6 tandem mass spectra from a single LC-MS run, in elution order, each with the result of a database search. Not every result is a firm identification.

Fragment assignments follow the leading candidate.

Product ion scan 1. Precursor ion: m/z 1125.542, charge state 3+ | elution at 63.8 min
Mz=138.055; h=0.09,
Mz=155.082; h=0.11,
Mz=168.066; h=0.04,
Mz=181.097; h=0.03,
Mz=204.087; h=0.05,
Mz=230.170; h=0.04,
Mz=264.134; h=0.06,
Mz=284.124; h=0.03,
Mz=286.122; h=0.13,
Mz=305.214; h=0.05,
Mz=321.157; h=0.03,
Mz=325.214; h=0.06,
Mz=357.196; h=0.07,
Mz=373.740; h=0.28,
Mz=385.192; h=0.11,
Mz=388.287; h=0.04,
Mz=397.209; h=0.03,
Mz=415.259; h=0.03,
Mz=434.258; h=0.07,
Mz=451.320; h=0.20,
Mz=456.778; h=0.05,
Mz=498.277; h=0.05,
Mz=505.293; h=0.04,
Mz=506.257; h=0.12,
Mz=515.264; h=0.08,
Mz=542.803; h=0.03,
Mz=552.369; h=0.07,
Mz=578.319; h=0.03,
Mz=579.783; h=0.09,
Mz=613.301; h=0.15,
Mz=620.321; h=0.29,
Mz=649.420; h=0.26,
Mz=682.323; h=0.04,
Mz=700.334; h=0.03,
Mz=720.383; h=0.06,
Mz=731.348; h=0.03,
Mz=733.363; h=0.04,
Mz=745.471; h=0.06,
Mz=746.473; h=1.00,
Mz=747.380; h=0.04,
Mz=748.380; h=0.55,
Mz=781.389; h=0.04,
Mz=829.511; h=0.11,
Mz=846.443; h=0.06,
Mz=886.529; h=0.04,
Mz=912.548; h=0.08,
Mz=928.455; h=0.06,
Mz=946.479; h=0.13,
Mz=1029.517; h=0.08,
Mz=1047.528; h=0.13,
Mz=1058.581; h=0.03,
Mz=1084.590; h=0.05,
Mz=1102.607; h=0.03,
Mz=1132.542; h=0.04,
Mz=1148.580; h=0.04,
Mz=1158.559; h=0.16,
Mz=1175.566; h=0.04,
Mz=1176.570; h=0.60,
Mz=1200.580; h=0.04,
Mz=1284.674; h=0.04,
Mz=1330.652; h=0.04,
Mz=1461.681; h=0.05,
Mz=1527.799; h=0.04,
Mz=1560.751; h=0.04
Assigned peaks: y1 +K[TMTpro] = 451.320, y2 +T = 552.369, y3 +P = 649.420, y3++ = 325.214, y4 +P = 746.473, y4++ = 373.740, y8 = 1200.580, b1 +[TMTpro]-E = 434.258, b2 +A = 505.293, b3 +D = 620.321, b4 +Q = 748.380, b6 +PT = 946.479, b7 +T = 1047.528, b8 +E = 1176.570, b10 +PG = 1330.652, b11 +M = 1461.681, b12 +V = 1560.751, y5-H3PO4 = 829.511, y5-H3PO4++ = 415.259, y6-NH3++ = 506.257, y8-H3PO4 = 1102.607, b4-NH3 = 731.348, b7-H2O = 1029.517, b8-H2O = 1158.559, a4 = 720.383, a8 = 1148.580, internal PG = 155.082, internal EPG = 284.124, internal PGM = 286.122, internal PGMV = 385.192, internal PGMVL = 498.277, internal PGMVLD = 613.301, intact tag = 305.214
Suggested sequence: [TMTpro]-EADQPTTEPGMVLDSVEAGDTT[Phospho]PPTK[TMTpro]
Reliability: confident
Explained intensity: 78%
Specificity: one end was not made by the enzyme

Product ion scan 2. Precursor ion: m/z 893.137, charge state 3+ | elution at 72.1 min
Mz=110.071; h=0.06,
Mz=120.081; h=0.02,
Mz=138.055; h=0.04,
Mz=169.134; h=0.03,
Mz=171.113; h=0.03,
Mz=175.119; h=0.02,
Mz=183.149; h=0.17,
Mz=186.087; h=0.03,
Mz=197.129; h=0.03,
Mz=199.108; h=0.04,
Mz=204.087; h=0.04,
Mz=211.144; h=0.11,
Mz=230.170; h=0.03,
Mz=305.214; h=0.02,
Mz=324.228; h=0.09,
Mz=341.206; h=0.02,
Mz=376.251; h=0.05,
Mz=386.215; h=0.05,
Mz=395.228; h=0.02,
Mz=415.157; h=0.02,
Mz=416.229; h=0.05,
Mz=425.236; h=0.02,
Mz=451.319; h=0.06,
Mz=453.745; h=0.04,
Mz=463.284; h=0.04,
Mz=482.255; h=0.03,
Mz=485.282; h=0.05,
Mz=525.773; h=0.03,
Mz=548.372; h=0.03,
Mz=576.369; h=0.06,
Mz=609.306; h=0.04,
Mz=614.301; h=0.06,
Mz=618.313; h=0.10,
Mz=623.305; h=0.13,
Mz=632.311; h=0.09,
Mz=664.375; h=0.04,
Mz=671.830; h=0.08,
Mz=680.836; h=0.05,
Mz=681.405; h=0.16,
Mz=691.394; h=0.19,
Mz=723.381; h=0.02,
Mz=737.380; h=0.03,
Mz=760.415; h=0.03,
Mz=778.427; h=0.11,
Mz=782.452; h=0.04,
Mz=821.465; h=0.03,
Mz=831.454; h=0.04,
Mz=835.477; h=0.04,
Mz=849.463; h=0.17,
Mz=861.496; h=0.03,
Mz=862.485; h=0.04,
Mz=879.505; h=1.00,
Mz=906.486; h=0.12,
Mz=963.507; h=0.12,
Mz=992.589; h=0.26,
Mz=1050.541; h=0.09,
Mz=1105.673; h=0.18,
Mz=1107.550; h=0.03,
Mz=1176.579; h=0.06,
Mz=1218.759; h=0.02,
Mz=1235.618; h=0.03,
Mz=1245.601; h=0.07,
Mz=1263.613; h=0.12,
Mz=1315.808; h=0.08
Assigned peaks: y1 +R = 175.119, y4 +GGP = 386.215, y5 +V = 485.282, y7 +PV = 681.405, y7++ = 341.206, y8 +T = 782.452, y9 +P = 879.505, y10 +L = 992.589, y11 +L = 1105.673, y12 +I = 1218.759, y13 +P = 1315.808, b1 +[TMTpro]-A = 376.251, b2 +S = 463.284, b3 +L = 576.369, b4 +D = 691.394, b5 +S = 778.427, b6 +A = 849.463, b7 +G = 906.486, b8 +G = 963.507, b9 +S = 1050.541, y7-NH3 = 664.375, y9-H2O = 861.496, y9-NH3 = 862.485, b5-H2O = 760.415, b6-H2O = 831.454, b11-H2O = 1176.579, b12-H3PO4 = 1263.613, a3 = 548.372, a6 = 821.465, internal PV-CO = 169.134, internal PT-CO = 171.113, internal PI-CO = 183.149, internal AGG = 186.087, internal PV = 197.129, internal PT = 199.108, internal PI = 211.144, internal PIL = 324.228, internal PTPV = 395.228, intact tag = 305.214
Suggested sequence: [TMTpro]-ASLDSAGGSGSS[Phospho]PILLPTPVVGGPR at M+1
Reliability: tentative
Also possible: [TMTpro]-ASLDSAGGSGS[Phospho]SPILLPTPVVGGPR at M+1 [tentative]
The doubt is over which residue is modified.

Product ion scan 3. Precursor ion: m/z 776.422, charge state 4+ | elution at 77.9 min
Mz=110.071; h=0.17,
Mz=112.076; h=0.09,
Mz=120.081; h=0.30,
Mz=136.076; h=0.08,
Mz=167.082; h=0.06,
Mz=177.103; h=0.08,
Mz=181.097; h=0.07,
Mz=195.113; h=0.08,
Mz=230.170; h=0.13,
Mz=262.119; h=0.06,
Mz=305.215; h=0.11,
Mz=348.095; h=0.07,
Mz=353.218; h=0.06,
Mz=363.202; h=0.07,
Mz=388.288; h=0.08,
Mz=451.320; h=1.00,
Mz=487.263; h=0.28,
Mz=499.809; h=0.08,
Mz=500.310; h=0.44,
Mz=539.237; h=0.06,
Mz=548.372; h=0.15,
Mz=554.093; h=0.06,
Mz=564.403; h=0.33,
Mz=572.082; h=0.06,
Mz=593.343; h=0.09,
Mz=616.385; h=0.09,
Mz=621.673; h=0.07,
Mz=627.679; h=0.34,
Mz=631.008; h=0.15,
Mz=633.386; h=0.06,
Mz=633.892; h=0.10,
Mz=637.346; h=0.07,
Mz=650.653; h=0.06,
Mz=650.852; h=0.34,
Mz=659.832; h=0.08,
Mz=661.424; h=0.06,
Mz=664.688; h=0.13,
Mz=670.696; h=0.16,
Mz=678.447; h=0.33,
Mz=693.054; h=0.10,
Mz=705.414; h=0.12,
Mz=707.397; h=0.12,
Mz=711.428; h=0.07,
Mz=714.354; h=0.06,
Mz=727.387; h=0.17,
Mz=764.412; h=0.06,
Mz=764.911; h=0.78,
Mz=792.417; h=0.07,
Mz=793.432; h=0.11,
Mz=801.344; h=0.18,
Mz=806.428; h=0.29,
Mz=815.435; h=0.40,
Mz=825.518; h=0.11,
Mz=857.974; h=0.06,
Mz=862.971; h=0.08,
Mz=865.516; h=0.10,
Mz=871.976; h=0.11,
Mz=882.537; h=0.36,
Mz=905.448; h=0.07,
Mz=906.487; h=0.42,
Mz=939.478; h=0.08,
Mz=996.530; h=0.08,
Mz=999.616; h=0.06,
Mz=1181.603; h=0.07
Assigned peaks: y1 +K[TMTpro] = 451.320, y2 +I = 564.403, y3 +N = 678.447, y4 +F = 825.518, y5 +G = 882.537, y8++ +PT[Phospho]L = 637.346, b3 +[TMTpro]-K[TMTpro]FN[Deamidated] = 999.616, b3++ = 500.310, b5++ +GE = 593.343, b6++ +D = 650.852, b7++ +I = 707.397, b8++ +D = 764.911, b9++ +T = 815.435, b10++ +I = 871.976, y3-NH3 = 661.424, y5-NH3 = 865.516, b9-H2O++ = 806.428, b10-H2O++ = 862.971, b11-H2O++ = 906.487, internal FN = 262.119, imm(F) = 120.081, intact tag = 305.215
Suggested sequence: [TMTpro]-K[TMTpro]FN[Deamidated]GEDIDTISPT[Phospho]LGFNIK[TMTpro]
Reliability: fairly confident
Explained intensity: 58%

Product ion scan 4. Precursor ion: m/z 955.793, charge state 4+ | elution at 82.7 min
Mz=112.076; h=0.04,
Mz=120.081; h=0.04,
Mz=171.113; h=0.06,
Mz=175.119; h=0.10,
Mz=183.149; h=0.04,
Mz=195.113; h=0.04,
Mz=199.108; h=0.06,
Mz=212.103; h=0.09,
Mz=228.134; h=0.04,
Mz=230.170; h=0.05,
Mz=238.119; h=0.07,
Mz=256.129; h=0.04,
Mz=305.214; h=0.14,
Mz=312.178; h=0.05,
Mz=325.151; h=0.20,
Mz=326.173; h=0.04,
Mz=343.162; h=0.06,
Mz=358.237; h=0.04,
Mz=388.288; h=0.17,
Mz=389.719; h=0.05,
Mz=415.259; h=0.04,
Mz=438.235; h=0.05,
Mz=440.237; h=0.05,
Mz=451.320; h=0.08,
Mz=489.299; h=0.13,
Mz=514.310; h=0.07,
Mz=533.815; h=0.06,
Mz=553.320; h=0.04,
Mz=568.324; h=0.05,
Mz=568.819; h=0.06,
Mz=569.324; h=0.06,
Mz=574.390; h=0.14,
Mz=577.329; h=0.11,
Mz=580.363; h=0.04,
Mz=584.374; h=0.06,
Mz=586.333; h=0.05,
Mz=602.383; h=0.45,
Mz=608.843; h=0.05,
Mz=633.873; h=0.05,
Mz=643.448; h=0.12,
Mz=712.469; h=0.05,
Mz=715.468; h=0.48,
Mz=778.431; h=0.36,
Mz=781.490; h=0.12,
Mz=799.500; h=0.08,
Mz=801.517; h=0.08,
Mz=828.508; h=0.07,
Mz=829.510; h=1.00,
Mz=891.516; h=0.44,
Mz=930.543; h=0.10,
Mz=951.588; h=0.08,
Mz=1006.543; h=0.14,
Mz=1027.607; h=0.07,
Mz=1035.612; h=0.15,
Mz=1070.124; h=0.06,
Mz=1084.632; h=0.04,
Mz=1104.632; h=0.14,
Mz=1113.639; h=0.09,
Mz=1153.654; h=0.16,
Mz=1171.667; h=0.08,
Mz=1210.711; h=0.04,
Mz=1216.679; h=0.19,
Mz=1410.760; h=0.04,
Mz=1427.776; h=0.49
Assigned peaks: y1 +R = 175.119, y2 +H = 312.178, y3 +Q = 440.237, y4 +L = 553.320, y6 +PQ = 778.431, y6++ = 389.719, y7 +L = 891.516, y8 +D = 1006.543, y10 +PL = 1216.679, y10++ = 608.843, y12 +PN = 1427.776, y13++ +K[TMTpro] = 930.543, y15++ +PL = 1035.612, b2 +[TMTpro]-PS = 489.299, b3 +L = 602.383, b4 +L = 715.468, b5 +N = 829.510, b7 +PT = 1027.607, b8 +G = 1084.632, b9 +S = 1171.667, y12-NH3 = 1410.760, y16-H3PO4++ = 1070.124, y17-H3PO4++ = 1113.639, b3-H2O = 584.374, b9-H2O = 1153.654, a3 = 574.390, a5 = 801.517, internal PT-CO = 171.113, internal PT = 199.108, internal NP = 212.103, internal LN = 228.134, internal PTG-H2O = 238.119, internal PTG = 256.129, internal PLD = 326.173, internal PTGS = 343.162, internal PLK[TMTpro] = 643.448, intact tag = 305.214
Suggested sequence: [TMTpro]-PSLLNPTGSILVSS[Phospho]PLK[TMTpro]PNPLDLPQLQHR
Reliability: fairly confident
Explained intensity: 75%

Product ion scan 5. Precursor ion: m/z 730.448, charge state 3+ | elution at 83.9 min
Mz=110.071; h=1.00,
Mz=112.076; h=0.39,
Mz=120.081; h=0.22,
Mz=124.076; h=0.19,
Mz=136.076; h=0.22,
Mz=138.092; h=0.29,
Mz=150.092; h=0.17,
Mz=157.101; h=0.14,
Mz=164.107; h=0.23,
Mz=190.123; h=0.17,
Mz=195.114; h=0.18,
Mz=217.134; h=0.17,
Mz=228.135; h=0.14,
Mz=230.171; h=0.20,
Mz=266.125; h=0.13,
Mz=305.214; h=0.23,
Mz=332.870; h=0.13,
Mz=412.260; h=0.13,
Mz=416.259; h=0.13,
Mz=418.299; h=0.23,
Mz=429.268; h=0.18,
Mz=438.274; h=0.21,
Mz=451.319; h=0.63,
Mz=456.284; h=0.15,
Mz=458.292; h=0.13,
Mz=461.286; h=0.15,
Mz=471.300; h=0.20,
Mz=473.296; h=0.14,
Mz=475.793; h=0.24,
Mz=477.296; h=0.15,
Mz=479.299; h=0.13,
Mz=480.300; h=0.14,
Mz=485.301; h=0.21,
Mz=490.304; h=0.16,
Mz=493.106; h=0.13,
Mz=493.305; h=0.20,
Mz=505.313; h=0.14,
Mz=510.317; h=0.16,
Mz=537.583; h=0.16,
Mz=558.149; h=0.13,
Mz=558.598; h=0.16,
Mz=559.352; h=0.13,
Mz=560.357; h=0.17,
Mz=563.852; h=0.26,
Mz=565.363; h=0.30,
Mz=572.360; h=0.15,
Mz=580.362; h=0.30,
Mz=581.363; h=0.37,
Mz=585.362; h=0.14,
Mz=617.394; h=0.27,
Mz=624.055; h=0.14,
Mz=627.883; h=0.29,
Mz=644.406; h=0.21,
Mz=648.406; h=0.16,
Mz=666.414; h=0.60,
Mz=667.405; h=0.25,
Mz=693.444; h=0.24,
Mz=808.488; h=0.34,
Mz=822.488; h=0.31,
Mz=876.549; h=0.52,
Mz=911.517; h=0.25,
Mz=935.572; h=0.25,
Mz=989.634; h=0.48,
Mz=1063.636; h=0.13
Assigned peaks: y1 +K[TMTpro] = 451.319, y2 +E = 580.362, y3 +L = 693.444, y4 +E = 822.488, y5 +I = 935.572, y6 +Q = 1063.636, b1 +[TMTpro]-I = 418.299, b2 +F = 565.363, b3 +T = 666.414, b5 +PL = 876.549, b6 +L = 989.634, b7++ +H = 563.852, b8++ +Q = 627.883, b3-H2O = 648.406, internal PLLH = 461.286, imm(H) = 110.071, imm(F) = 120.081, intact tag = 305.214
Suggested sequence: [TMTpro]-IFTPLLHQIELEK[TMTpro]
Reliability: confident
Explained intensity: 42%
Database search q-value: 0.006

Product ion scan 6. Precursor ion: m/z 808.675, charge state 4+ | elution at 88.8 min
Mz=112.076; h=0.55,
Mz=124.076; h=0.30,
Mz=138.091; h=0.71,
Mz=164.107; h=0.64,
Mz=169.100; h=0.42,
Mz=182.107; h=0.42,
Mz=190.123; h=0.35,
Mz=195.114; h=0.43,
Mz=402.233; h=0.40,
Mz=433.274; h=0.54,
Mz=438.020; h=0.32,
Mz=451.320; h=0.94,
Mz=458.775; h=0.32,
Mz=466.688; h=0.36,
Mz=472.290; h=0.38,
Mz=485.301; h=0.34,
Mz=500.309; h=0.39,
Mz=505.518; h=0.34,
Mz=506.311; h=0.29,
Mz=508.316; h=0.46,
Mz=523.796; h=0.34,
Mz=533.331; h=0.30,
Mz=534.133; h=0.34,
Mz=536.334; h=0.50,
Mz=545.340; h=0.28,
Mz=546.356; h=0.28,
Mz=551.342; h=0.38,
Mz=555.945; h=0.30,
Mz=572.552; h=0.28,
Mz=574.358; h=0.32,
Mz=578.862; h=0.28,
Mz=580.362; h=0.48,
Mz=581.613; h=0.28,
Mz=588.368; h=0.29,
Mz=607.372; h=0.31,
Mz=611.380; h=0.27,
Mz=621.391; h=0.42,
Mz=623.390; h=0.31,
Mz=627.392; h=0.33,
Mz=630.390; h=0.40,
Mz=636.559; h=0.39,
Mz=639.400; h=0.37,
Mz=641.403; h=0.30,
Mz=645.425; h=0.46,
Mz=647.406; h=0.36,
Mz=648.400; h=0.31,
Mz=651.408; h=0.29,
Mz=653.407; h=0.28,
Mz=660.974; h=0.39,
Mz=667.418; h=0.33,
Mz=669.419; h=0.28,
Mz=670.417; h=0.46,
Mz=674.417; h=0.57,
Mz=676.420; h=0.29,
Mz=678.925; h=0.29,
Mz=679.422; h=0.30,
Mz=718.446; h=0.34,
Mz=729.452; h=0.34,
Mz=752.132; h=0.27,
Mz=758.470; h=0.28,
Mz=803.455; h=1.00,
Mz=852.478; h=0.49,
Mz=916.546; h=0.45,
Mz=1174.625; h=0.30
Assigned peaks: y1 +K[TMTpro] = 451.320, y2 +E = 580.362, y5 +GTN = 852.478, b1 +[TMTpro]-Q = 433.274, b2 +I = 546.356, b3 +Q = 674.417, b4 +E = 803.455, b5 +L = 916.546, b7 +EE = 1174.625
Suggested sequence: [TMTpro]-QIQELEEVLSGLTLS[Phospho]PEQGTNEK[TMTpro] at M+1
Reliability: tentative
Also possible: [TMTpro]-QIQELEEVLS[Phospho]GLTLSPEQGTNEK[TMTpro] at M+1 [doubtful]; [TMTpro]-QIQELEEVLSGLT[Phospho]LSPEQGTNEK[TMTpro] at M+1 [doubtful]
The doubt is over which residue is modified.

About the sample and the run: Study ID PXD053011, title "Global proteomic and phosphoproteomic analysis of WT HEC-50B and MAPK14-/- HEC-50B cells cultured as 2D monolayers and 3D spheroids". Sample species: Homo sapiens. The study asks how 3D spheroid culture, which mimics malignant peritoneal effusion, changes the proteome and phosphoproteome of high grade endometrial carcinoma cells, and whether the kinase MAPK14 (p38a) is needed for these changes. Wild type and MAPK14 knockout HEC-50B cells were grown as 2D monolayers or 3D spheroids for 12 days in biological triplicate, then TMTpro 16plex labelled and pooled. These runs are the phosphopeptide-enriched fractions of the pooled plex. Sample details: strain: HEC-50B; material: cells; time: 12 days culture; extract: phosphopeptides (Fe-NTA enrichment); mixed conditions: wild type and MAPK14 knockout, 2D monolayer and 3D spheroid; fraction: 4. The digest was prepared with trypsin. Mass spectrometer Orbitrap Exploris 480, fragmentation HCD.